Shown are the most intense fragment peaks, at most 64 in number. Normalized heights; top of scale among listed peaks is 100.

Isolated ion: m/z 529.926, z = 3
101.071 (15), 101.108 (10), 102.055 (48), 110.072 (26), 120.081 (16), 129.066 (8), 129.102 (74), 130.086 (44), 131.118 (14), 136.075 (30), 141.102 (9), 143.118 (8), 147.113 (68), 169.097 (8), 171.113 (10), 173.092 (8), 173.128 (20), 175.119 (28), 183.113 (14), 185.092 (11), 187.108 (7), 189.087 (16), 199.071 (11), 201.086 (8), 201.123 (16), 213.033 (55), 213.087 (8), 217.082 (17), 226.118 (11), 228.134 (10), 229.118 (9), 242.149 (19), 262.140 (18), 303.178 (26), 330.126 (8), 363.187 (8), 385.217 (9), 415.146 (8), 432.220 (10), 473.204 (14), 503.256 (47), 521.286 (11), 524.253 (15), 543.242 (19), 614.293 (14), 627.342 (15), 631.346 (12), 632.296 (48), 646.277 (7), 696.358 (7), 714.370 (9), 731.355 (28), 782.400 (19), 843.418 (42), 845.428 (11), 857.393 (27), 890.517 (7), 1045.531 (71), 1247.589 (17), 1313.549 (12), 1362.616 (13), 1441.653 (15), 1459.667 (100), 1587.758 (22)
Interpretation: KPDSDLRSYYTDK 99%
Backbone bonds with an ion: 7 of 12; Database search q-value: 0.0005; Protein match: Calnexin (canx, F1QKS4); Organism: Danio rerio; Neutral mass: 1586.756 Da; Order not fixed by the main ion series: S4-D5, L6-Y10
Fragment assignments:
101.108: a1
129.102: y1-H2O
130.086: y1-NH3
136.075: imm. Y
147.113: y1
173.092: y3-H2O++
262.140: y2
363.187: y3
385.217: int DLR
415.146: int PDSD
524.253: precursor-NH3+++
543.242: b5
1045.531: y8
1247.589: y10
1362.616: y11
1441.653: b12
1459.667: y12
1587.758: precursor

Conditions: Sample from Danio rerio. For digestion, trypsin was used. The instrument in this experiment was Q Exactive. Fragment m/z values are singly charged equivalents where a charge could be assigned, and as recorded otherwise.